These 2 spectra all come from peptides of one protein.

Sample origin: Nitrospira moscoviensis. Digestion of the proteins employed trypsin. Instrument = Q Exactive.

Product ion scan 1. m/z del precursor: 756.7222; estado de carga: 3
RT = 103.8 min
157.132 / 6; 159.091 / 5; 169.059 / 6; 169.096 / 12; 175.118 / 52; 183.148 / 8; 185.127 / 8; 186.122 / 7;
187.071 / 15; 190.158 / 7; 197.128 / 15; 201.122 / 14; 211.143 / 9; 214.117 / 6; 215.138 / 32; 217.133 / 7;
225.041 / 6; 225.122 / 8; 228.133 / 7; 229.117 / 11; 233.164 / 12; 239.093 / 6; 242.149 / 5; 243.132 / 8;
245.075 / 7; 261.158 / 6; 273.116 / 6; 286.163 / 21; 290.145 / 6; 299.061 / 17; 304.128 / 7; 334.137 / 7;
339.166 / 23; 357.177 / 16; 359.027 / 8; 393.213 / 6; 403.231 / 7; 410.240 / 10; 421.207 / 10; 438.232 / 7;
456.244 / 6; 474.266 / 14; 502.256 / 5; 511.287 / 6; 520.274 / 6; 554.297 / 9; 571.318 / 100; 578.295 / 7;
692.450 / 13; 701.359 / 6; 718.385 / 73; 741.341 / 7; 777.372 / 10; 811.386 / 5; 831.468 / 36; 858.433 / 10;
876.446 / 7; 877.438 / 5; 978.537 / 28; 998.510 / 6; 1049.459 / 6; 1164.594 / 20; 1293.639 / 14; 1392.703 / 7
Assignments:
175.118	y1 +R
290.145	y2 +D
403.231	y3 +L
474.266	y4 +A
571.318	y5 +P
286.163	y5²⁺
718.385	y6 +F
831.468	y7 +L
978.537	y8 +F
554.297	y9²⁺ +E
1164.594	y10 +G
1293.639	y11 +E
1392.703	y12 +V
243.132	b2 +EI
357.177	b3 +N
456.244	b4 +V
777.372	b7 +GTY
876.446	b8 +V
273.116	y2-NH3
701.359	y6-NH3
225.122	b2-H2O
339.166	b3-H2O
438.232	b4-H2O
858.433	b8-H2O
215.138	a2
157.132	int(AL-CO)
169.059	int(EG-H2O)
169.096	int(PA)
185.127	int(AL)
186.122	int(NV-CO)
187.071	int(EG)
201.122	int(VE-CO)
214.117	int(NV)
228.133	int(IN)
229.117	int(VE)
233.164	int(FL-CO)
261.158	int(FL)
334.137	int(GEF)
421.207	int(VGTY)
Match: EINVGTYVVEGEFLFPALDR - almost certain

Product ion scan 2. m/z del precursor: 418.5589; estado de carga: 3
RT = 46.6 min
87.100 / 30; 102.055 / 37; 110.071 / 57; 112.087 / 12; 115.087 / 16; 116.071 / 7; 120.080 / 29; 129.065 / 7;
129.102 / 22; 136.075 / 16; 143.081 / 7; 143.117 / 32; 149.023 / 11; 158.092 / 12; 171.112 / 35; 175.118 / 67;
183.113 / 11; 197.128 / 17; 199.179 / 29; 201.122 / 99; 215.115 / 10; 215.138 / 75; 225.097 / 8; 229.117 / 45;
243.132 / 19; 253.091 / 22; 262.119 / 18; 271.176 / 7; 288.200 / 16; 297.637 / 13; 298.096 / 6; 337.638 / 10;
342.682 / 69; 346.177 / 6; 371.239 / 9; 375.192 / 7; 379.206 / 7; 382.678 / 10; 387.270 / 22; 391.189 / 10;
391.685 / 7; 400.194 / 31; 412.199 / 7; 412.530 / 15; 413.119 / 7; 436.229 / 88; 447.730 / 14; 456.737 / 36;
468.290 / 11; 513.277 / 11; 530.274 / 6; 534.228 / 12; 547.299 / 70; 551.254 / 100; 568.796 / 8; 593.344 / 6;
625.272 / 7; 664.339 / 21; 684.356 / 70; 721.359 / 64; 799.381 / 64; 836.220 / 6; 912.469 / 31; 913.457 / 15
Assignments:
175.118	y1 +R
288.200	y2 +L
387.270	y3 +V
547.299	y4 +C[+57.0215]
684.356	y5 +H
342.682	y5²⁺
799.381	y6 +D
400.194	y6²⁺
912.469	y7 +L
456.737	y7²⁺
513.277	y8²⁺ +I
229.117	b2 +VE
158.092	y1-NH3
271.176	y2-NH3
530.274	y4-NH3
391.189	y6-H2O²⁺
391.685	y6-NH3²⁺
447.730	y7-H2O²⁺
568.796	y9-H2O²⁺
201.122	a2
215.138	int(EI-CO)
225.097	int(DH-CO)
243.132	int(EI)
253.091	int(DH)
298.096	int(HC[+57.0215])
413.119	int(DHC[+57.0215])
102.055	immonium E
110.071	immonium H
112.087	immonium R-NH3
Match: VEILDHC[+57.0215]VLR - almost certain

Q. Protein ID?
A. Bifunctional protein GlmU (glmU, A0A0K2GFU2).

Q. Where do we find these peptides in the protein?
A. EINVGTYVVEGEFLFPALDR (194-213), VEILDHCVLR (334-343).

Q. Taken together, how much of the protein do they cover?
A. Out of 521 residues, 30; that is 6%.